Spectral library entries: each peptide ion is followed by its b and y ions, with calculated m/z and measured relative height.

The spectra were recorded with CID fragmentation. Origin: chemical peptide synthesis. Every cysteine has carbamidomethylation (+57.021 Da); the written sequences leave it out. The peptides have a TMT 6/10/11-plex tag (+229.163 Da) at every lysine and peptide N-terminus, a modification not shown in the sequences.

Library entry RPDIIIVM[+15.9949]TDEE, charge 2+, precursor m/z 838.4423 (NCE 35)
700.394 Th / 100 "b10++"
764.916 Th / 65 "b11++"
598.351 Th / 39 "b3"
937.603 Th / 35 "b6"
1036.672 Th / 35 "b7"
518.839 Th / 22 "b7++"
739.281 Th / 22 "y6"
592.357 Th / 17 "b8++"
386.271 Th / 13 "b1"
711.435 Th / 13 "b4"
469.305 Th / 9 "b6++"
640.213 Th / 9 "y5"
1183.707 Th / 9 "b8"
493.178 Th / 4 "y4"
642.881 Th / 4 "b9++"
1078.534 Th / 4 "y9"

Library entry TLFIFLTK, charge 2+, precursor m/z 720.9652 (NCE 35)
591.370 Th / 100 "b3"
851.523 Th / 76 "b5"
590.407 Th / 75 "y3"
704.454 Th / 75 "b4"
737.476 Th / 60 "y4"
477.323 Th / 49 "y2"
444.302 Th / 39 "b2"
376.276 Th / 34 "y1"
850.560 Th / 33 "y5"
331.218 Th / 26 "b1"
997.628 Th / 23 "y6"
964.607 Th / 15 "b6"
1110.712 Th / 9 "y7"
1065.655 Th / 5 "b7"
555.860 Th / 2 "y7++"
499.318 Th / 1 "y6++"

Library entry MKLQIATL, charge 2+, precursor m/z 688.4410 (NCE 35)
622.894 Th / 100 "b7++"
572.370 Th / 82 "b6++"
536.851 Th / 55 "b5++"
480.309 Th / 54 "b4++"
959.611 Th / 8 "b4"
831.553 Th / 5 "b3"
417.271 Th / 4 "y4"
718.469 Th / 4 "b2"
1015.671 Th / 4 "y7"
1072.695 Th / 4 "b5"
1143.732 Th / 4 "b6"
361.211 Th / 3 "b1"
233.150 Th / 1 "y2"
658.413 Th / 1 "y6"